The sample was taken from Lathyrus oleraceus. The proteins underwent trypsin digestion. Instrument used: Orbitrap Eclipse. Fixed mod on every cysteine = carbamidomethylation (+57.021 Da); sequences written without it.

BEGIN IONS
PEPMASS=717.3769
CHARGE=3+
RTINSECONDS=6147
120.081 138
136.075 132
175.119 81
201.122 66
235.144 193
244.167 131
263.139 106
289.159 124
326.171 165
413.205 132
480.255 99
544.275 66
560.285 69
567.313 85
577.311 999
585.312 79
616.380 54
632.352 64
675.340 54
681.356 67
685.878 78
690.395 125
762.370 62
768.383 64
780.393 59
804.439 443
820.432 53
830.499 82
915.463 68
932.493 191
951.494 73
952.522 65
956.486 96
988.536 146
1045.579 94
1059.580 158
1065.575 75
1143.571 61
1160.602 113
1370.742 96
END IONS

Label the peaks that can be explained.
| m/z | ion |
|---|---|
| 175.119 | y1 |
| 480.255 | y4 |
| 577.311 | y5 |
| 289.159 | y5²⁺ |
| 690.395 | y6 |
| 804.439 | y7 |
| 932.493 | y8 |
| 1045.579 | y9 |
| 1160.602 | y10 |
| 1370.742 | y12 |
| 685.878 | y12²⁺ |
| 263.139 | b2 |
| 560.285 | y5-NH3 |
| 915.463 | y8-NH3 |
| 1143.571 | y10-NH3 |
| 675.340 | b6-H2O |
| 762.370 | b7-H2O |
| 235.144 | a2 |
| 201.122 | int(LS) |
| 326.171 | int(PLD) |
| 413.205 | int(SPLD) |
| 567.313 | int(PLDLQ) |
| 681.356 | int(PLDLQN) |
| 120.081 | immonium F |
| 136.075 | immonium Y |

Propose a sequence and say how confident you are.
VYESTLSPLDLQNLPGFTR (high)

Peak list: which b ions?
b2.

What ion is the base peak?
Peak m/z 577.311 -> y5: the last 5 residues (PGFTR), charge 1+.

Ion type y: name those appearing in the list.
y1, y4, y5, y6, y7, y8, y9, y10 and y12.